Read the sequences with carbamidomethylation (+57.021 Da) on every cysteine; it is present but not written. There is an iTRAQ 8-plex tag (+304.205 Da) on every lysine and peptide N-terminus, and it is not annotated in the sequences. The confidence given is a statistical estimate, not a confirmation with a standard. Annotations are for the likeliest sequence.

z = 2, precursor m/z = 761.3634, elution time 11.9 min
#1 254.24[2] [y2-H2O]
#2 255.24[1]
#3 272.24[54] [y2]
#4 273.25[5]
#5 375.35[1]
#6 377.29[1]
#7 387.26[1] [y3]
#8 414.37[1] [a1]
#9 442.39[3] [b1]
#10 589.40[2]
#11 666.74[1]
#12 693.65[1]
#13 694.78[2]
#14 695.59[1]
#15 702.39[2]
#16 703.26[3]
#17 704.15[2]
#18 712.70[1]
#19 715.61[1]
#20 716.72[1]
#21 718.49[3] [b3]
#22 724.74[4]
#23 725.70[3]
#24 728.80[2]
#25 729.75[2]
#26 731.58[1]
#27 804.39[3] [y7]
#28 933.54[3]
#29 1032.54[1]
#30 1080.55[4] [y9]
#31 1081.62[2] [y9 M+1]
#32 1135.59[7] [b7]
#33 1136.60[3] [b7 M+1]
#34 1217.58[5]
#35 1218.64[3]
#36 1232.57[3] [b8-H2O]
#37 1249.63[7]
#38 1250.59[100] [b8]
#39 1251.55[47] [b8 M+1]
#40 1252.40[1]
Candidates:
- HFESQSDDPR | 0.99
Chemical formula: C57[13C]7H96N19[15N]O23; Theoretical neutral mass: 1520.7162 Da; Matched intensity: 79%; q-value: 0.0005; Source protein: Caspase-7 (Casp7, A6JI19); Measured neutral mass: 1520.712 Da

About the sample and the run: The biological material was derived from Rattus rattus. Conditions of this sample: material: INS-1E insulinoma cells; strain: INS-1E. Digestion: trypsin. Acquired on LTQ Orbitrap Velos with CID. Fragment m/z values are accurate only to about 0.5.